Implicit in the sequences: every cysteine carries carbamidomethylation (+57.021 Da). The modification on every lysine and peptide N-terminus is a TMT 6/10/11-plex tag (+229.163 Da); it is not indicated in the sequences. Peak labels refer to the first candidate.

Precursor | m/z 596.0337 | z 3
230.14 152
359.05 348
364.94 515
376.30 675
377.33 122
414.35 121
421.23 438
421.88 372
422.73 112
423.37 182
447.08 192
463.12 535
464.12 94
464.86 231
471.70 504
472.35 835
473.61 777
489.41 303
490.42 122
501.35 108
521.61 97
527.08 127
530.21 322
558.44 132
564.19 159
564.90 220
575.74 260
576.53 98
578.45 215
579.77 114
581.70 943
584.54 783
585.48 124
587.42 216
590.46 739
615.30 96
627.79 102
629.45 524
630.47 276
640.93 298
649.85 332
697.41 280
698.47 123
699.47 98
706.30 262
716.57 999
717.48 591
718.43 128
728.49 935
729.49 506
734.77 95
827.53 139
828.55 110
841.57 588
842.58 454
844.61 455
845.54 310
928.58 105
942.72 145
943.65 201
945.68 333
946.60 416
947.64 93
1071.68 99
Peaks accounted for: -
Suggested sequence: unassigned

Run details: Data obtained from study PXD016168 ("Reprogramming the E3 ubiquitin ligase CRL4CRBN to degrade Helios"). The sample was sourced from Homo sapiens. Recorded for this sample: run type: fraction series; strain: Jurkat; material: cells; health: T-cell acute lymphoblastic leukemia cell line; time: 4 hours; tmt channels: vehicle (DMSO) x3, ALV1 1 µM, ALV2 1 µM; fraction: 15. Digestion: trypsin. Instrument: Orbitrap Fusion Lumos, CID. Fragment m/z values are accurate only to about 0.5.